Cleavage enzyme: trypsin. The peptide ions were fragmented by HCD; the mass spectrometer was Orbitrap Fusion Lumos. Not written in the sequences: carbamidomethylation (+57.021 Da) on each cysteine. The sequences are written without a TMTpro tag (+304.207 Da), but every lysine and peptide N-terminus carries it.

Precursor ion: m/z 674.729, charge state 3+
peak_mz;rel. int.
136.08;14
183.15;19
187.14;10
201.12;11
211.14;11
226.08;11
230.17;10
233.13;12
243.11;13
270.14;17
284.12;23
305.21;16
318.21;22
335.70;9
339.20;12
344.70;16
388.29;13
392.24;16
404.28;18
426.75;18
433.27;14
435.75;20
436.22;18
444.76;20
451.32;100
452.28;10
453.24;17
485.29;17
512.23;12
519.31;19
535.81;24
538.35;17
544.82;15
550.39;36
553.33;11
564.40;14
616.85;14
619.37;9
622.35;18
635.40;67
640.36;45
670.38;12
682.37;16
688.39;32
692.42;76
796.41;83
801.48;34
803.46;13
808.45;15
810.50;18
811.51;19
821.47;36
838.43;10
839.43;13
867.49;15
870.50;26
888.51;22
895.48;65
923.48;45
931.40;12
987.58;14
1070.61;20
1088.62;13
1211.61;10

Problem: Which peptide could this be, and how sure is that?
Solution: AGPGTLSVTIEGPSK, confident

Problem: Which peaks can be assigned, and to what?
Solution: {"y1": 451.32, "y4": 692.42, "y3": 635.40, "y5": 821.47, "b6": 801.48, "b5": 688.39, "b7-H2O": 870.50, "EGP internal": 284.12, "y3^2": 318.21, "b7": 888.51, "b9-H2O": 1070.61, "y2": 538.35, "cleaved tag": 305.21, "b2": 433.27, "b8": 987.58, "b9": 1088.62, "y5-H2O": 803.46, "b5-H2O": 670.38}

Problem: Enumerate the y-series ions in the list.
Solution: y1, y2, y3, y4 and y5.

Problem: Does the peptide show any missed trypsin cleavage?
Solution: It has none.

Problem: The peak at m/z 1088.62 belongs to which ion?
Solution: m/z 1088.62 = b9; the first 9 residues (AGPGTLSVT), charge 1+.

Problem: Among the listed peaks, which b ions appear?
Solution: b2, b5, b6, b7, b8 and b9.